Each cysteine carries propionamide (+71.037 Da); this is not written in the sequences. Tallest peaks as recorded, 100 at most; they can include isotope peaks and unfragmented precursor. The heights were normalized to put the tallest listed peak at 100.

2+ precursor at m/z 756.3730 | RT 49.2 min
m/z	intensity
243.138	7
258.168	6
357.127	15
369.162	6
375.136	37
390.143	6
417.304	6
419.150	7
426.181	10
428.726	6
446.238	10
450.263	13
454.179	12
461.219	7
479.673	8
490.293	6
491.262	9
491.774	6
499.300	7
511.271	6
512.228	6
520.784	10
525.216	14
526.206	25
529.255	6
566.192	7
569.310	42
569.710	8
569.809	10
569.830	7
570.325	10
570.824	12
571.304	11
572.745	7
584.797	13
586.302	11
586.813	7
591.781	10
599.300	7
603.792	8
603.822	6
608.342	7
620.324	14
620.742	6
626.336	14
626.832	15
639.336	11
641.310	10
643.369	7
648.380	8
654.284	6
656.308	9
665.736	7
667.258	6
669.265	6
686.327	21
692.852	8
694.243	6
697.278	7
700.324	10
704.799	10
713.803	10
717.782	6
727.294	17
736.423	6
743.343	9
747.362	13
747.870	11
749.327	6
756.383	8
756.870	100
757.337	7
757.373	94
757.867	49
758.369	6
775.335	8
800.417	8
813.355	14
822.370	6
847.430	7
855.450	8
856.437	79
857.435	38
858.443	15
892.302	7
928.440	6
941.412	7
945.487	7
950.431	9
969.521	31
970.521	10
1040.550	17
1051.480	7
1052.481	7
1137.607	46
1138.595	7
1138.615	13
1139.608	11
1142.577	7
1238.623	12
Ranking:
  EMNPALGIDCLHK (99%)
Error: +2.8 ppm
Matched intensity: 38%
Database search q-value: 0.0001
Protein's organism: Homo sapiens
Measured neutral mass: 1510.731 Da
Stretches of unproven order: E1-M2, G7-I8, C10-K13
Matched peaks: [(357.127, "b3-18"), (375.136, "b3"), (428.726, "y7^2"), (454.179, "b4-18"), (520.784, "y9^2"), (525.216, "b5-18"), (526.206, "b5-17"), (569.310, "y10^2"), (569.809, "y10^2 M+1"), (571.304, "y4"), (626.336, "y11^2"), (626.832, "y11^2 M+1"), (656.308, "b6"), (686.327, "y5"), (747.362, "parent-18^2"), (747.870, "parent-18^2 M+1"), (856.437, "y7"), (857.435, "y7 M+1"), (858.443, "y7 M+2"), (969.521, "y8"), (970.521, "y8 M+1"), (1040.550, "y9"), (1137.607, "y10"), (1138.615, "y10 M+1")]

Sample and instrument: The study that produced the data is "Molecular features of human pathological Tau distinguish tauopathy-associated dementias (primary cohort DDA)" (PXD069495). The origin of the sample is Homo sapiens. The sample: material: cerebral cortex; clinical group: Alzheimer disease; extract: sarkosyl-insoluble fraction. Digestion of the proteins employed trypsin. Acquisition was done on timsTOF Pro.